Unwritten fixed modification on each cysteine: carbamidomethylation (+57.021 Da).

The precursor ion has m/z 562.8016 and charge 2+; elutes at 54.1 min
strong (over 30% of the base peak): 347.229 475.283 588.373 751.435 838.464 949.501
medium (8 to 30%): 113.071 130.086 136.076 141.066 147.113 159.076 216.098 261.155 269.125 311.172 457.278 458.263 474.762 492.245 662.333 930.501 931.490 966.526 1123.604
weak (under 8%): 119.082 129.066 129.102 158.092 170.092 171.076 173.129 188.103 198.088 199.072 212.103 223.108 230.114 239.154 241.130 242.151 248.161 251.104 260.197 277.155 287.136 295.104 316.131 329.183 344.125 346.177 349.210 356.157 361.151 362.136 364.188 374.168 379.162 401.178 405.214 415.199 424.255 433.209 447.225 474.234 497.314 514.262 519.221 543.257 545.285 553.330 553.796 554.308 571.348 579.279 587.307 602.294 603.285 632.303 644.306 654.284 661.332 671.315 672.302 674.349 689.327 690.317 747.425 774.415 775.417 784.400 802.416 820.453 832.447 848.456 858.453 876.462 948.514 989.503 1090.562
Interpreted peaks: 147.113 (y1 +K) | 260.197 (y2 +L) | 347.229 (y3 +S) | 475.283 (y4 +Q) | 588.373 (y5 +L) | 751.435 (y6 +Y) | 838.464 (y7 +S) | 966.526 (y8 +Q) | 159.076 (b2 +GT) | 287.136 (b3 +Q) | 374.168 (b4 +S) | 129.102 (y1-H2O) | 130.086 (y1-NH3) | 457.278 (y4-H2O) | 458.263 (y4-NH3) | 571.348 (y5-NH3) | 820.453 (y7-H2O) | 948.514 (y8-H2O) | 949.501 (y8-NH3) | 474.762 (y8-H2O 2+) | 141.066 (b2-H2O) | 269.125 (b3-H2O) | 356.157 (b4-H2O) | 519.221 (b5-H2O) | 632.303 (b6-H2O) | 553.796 (parent-H2O 2+) | 188.103 (int(QS-CO)) | 198.088 (int(QS-H2O)) | 212.103 (int(TQ-H2O)) | 216.098 (int(QS)) | 223.108 (int(SY-CO)) | 230.114 (int(TQ)) | 242.151 (int(LQ)) | 251.104 (int(SY)) | 277.155 (int(YL)) | 311.172 (int(LQS-H2O)) | 329.183 (int(LQS)) | 346.177 (int(SYL-H2O)) | 361.151 (int(QSY-H2O)) | 364.188 (int(SYL)) | 379.162 (int(QSY)) | 405.214 (int(YLQ)) | 492.245 (int(QSYL)) | 136.076 (imm Y)
Peptide candidates: {"GTQSYLQSLK": 0.99}
PTMs: none
Calculated mass: 1123.5873 Da
Explained intensity: 73%
Bonds covered: 8 of 9
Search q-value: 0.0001
Order not fixed by the main ion series: G1-T2
Probably mixed in: REDLFITTK (2+), giving 248.161 (y2) | 349.210 (y3) | 401.178 (b3) | 514.262 (b4) | 661.332 (b5) | 774.415 (b6)

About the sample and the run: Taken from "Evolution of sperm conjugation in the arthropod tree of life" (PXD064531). The sample: organism: Cuerna striata; material: spermatostyles (pooled from several males); extract: SDS-PAGE gel slice, in-gel tryptic digest; fraction: gel slice 4. Peptides were generated by digestion with trypsin. Instrument | Orbitrap Fusion Lumos.